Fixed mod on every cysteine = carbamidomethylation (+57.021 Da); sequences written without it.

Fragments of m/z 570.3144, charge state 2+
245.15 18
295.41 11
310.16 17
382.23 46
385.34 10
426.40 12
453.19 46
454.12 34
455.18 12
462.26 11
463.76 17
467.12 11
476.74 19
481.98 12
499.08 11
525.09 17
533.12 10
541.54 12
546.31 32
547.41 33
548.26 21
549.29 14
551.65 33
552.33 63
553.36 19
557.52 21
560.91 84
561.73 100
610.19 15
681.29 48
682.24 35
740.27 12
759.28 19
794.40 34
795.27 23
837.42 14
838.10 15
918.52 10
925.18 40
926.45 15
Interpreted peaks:
y3: 382.23
y4: 453.19
y6: 681.29
y7: 794.40
b7-H2O: 740.27
p-H2O(2+): 561.73
y7 13C: 795.27
What it could be:
1) LTMLDIASNR(+6) (near certain)
Mods: a heavy SILAC label on R10
Calculated mass: 1138.6112 Da
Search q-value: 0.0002
Protein match: Protein phosphatase 1 regulatory subunit 7 (Ppp1r7, Q3UM45)
Protein positions: 277-286
Protein's organism: Mus musculus
Order not shown by the fragments: L1-M3, D5-I6, S8-R10

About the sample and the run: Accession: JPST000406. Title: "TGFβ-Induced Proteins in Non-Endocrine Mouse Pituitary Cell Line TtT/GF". This sample is of Mus musculus origin. Recorded for this sample: strain: TtT/GF; material: cultured cells; silac mix: vehicle (light) and SB431542 TGFβ receptor I inhibitor (heavy); fraction: fraction 10. Protease: trypsin. Instrument = LTQ Orbitrap. Fragment m/z values are accurate only to about 0.5.